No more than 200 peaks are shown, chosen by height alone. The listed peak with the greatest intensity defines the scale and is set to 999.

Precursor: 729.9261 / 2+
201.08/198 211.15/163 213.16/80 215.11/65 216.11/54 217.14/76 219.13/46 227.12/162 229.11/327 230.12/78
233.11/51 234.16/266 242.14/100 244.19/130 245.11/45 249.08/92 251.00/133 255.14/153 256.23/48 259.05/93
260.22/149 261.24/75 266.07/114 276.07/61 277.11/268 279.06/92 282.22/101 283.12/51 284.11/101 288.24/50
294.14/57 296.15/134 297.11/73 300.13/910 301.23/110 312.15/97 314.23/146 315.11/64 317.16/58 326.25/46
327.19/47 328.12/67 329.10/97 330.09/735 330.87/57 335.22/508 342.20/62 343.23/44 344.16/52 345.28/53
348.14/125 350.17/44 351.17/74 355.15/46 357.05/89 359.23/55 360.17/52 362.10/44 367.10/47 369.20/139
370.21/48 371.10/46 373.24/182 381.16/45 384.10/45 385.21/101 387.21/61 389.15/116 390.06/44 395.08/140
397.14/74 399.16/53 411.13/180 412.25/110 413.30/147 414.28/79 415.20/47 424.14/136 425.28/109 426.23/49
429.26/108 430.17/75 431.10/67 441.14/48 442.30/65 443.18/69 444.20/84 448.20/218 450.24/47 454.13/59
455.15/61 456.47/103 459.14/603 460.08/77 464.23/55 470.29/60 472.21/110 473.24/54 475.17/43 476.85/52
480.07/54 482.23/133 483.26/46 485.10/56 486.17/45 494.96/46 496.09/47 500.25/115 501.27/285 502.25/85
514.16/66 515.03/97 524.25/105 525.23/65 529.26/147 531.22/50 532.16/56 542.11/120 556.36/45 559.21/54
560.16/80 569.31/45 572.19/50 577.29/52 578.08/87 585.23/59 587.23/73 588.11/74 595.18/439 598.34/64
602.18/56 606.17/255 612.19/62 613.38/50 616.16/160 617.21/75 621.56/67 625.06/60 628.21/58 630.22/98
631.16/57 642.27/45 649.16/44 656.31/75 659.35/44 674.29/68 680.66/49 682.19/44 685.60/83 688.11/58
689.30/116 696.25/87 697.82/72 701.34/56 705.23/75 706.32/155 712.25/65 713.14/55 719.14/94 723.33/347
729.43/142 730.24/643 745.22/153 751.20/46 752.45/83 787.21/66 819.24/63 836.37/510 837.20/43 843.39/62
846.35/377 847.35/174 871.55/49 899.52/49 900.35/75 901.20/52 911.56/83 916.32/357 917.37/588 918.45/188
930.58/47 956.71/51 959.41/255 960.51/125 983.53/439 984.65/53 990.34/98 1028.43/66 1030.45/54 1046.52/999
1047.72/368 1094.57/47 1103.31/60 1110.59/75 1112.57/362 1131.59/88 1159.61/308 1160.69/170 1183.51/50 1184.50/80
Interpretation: SVLISLTEDGALLK (confident)
Modified residues: none
Chemical formula: C65H115N15O22
Calculated mass: 1457.8341 Da
Precursor error: +2.4 ppm
Share of listed intensity explained: 22%
Bond coverage: 10 of 13
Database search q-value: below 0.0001
From protein: Organic hydroperoxide resistance transcriptional regulator (ohrR, O34777)
Organism: Bacillus subtilis
Measured neutral mass: 1457.838 Da
Fragment ions:
260.22  y2
373.24  y3
444.20  y4
501.27  y5
745.22  y7
846.35  y8
959.41  y9
1046.52  y10
1159.61  y11
300.13  b3
413.30  b4
500.25  b5
843.39  b8
242.14  y2-H2O
598.34  y6-H2O
282.22  b3-H2O
482.23  b5-H2O
385.21  a4
502.25  y5 13C
847.35  y8 13C
960.51  y9 13C
1047.72  y10 13C
1160.69  y11 13C

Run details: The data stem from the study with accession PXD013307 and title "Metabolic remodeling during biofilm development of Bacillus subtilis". organism=Bacillus subtilis subsp. subtilis NCIB 3610 = ATCC 6051 = DSM 10. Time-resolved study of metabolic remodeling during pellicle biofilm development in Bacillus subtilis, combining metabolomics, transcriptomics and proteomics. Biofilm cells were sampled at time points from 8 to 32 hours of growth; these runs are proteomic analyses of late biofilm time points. Experimental condition: strain: NCIB 3610; material: pellicle biofilm cells; time: 28 h. The proteins were cleaved with trypsin. Method used for fragmentation: HCD. Fragment masses are of low resolution, good to about 0.5 m/z.